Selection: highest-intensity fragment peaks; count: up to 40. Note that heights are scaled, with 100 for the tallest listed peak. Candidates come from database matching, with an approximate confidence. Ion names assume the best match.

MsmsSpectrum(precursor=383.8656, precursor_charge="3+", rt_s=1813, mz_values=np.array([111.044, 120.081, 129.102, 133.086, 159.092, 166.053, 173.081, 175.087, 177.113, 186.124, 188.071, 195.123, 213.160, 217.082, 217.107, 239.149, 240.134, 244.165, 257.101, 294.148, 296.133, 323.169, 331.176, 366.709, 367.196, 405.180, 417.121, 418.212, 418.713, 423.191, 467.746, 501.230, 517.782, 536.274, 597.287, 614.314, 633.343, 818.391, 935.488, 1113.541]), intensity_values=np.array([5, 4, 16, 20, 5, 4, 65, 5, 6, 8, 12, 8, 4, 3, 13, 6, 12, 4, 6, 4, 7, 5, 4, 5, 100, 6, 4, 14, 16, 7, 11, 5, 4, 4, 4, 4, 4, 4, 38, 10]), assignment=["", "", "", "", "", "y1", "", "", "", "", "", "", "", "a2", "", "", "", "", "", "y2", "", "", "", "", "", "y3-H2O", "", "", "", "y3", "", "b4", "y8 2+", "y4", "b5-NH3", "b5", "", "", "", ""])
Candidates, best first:
* DEKQLIEKM[+15.9949], high
Modified residues: oxidation on M9; Elemental formula: C48H84N12O18S; Error: +0.2 ppm; Matched intensity: 10%; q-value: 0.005; Protein match: ADP-ribosylation factor-like protein 8B (ARL8B, Q9NVJ2); Organism: Homo sapiens; Precursor neutral mass: 1148.575 Da; Stretches of unproven order: E2-Q4

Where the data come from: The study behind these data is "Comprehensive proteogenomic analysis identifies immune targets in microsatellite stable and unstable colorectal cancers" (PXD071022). The sample comes from Homo sapiens. Sample details: material: primary tumor tissue (large intestine); clinical group: colorectal adenocarcinoma; extract: HLA class I peptides (W6/32 immunoprecipitation). Protease treatment was omitted before the peptides were measured. Instrument used: Orbitrap Ascend.